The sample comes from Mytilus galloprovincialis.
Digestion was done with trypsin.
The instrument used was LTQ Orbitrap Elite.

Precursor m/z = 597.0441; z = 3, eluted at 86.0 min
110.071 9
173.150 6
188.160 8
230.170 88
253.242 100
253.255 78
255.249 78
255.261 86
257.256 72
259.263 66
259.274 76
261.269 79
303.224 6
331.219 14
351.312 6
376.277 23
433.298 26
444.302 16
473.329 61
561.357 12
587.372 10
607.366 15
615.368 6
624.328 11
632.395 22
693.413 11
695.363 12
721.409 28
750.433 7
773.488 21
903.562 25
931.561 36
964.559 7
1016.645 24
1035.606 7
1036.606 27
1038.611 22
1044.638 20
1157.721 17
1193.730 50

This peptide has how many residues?
A total of 11 residues.

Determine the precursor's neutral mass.
1788.110 Da, found by subtracting 1.00728 from the m/z and multiplying the difference by 3.

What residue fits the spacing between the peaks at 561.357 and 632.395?
Subtraction gives 71.038, which matches the residue mass of alanine (A) (71.037).

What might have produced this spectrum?
[TMT6plex]-K[TMT6plex]ADGTLLAQGK[TMT6plex]
Est. probability: 99%

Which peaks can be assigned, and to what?
230.170: cleaved tag; 376.277: y1; 433.298: y2; 561.357: y3; 615.368: y4-NH3; 632.395: y4; 773.488: b3; 903.562: a5; 931.561: b5; 1016.645: a6; 1044.638: b6; 1157.721: b7

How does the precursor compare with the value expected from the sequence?
Error +1.5 ppm vs. calculated m/z 597.0432.